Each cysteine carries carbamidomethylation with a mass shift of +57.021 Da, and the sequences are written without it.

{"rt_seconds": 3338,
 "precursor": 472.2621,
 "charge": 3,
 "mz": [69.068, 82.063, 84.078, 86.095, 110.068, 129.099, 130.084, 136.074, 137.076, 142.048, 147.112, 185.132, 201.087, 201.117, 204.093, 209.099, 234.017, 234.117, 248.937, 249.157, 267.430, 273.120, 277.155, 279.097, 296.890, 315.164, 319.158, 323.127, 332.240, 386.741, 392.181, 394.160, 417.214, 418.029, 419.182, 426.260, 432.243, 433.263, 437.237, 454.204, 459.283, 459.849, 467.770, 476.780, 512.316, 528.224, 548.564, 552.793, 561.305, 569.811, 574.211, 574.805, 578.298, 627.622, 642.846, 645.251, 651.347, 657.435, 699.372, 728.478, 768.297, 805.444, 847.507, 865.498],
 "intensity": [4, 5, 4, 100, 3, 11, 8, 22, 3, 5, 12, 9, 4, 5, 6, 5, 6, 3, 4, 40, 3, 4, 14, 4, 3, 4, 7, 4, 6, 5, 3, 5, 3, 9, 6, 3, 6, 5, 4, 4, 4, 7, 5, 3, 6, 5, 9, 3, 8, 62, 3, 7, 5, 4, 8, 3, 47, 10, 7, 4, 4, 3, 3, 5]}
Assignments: 147.112 = y1; 657.435 = y6; 728.478 = y7; 433.263 = y8++; 476.780 = y9++; 569.811 = y11++; 651.347 = y12++; 277.155 = b2; 392.181 = b3; 578.298 = b11++; 130.084 = y1-NH3; 467.770 = y9-H2O++; 561.305 = y11-NH3++; 249.157 = a2; 279.097 = int. YD; 86.095 = immonium L/I; 110.068 = immonium H; 136.074 = immonium Y; 137.076 = immonium Y isotope
Possible identities:
* IYDASHAVLNALK, near certain, 99%
Modified residues: none
Calculated monoisotopic mass: 1413.7616 Da
Mass error: +2.0 ppm
Explained intensity: 61%
Protein match: glucan endo-1,3-beta-D-glucosidase (V5XWU1)
Order taken from the database: V8-A11

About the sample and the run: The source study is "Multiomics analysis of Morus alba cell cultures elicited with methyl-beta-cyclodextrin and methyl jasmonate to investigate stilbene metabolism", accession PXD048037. This one is from Morus alba. Experimental condition: material: suspension culture cells; extract: total protein, phenol extraction, tryptic digest; time: 24 h. The protease here was trypsin. Instrument: 6550 iFunnel Q-TOF LC/MS (fragmentation by CID).